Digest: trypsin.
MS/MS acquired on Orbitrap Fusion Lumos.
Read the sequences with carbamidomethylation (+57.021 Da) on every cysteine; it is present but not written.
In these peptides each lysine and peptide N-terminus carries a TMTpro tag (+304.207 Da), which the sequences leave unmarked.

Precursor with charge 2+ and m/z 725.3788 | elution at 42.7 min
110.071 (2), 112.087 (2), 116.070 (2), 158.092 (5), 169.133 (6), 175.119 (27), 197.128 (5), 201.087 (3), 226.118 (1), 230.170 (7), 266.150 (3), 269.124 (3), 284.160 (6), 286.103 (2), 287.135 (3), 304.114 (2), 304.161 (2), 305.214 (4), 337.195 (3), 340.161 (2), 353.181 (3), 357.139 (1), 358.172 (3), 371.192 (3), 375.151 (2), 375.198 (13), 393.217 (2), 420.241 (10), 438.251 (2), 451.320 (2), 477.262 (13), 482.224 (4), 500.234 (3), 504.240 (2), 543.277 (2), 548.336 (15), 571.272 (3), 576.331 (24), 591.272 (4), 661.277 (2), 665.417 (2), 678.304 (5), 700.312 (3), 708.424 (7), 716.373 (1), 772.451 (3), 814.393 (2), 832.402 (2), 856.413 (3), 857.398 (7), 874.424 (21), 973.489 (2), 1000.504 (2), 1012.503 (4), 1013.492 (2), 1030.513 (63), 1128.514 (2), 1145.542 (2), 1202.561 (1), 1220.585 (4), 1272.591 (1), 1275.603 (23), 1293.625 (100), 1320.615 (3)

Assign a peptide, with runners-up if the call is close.
DGVPVSSEAER (0.99)

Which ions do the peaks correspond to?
[(175.119, "y1 +R"), (304.161, "y2 +E"), (375.198, "y3 +A"), (504.240, "y4 +E"), (591.272, "y5 +S"), (678.304, "y6 +S"), (874.424, "y8 +PV"), (973.489, "y9 +V"), (1030.513, "y10 +G"), (420.241, "b1 +D"), (477.262, "b2 +G"), (576.331, "b3 +V"), (772.451, "b5 +PV"), (158.092, "y1-NH3"), (287.135, "y2-NH3"), (358.172, "y3-NH3"), (661.277, "y6-NH3"), (856.413, "y8-H2O"), (857.398, "y8-NH3"), (1012.503, "y10-H2O"), (1013.492, "y10-NH3"), (548.336, "a3"), (716.373, "prec-H2O(2+)"), (169.133, "int. VP-CO"), (197.128, "int. VP"), (201.087, "int. EA"), (266.150, "int. PVS-H2O"), (284.160, "int. PVS"), (286.103, "int. SSE-H2O"), (304.114, "int. SSE"), (371.192, "int. PVSS"), (375.151, "int. SSEA"), (500.234, "int. PVSSE"), (571.272, "int. PVSSEA"), (112.087, "imm(R-NH3)"), (305.214, "intact tag")]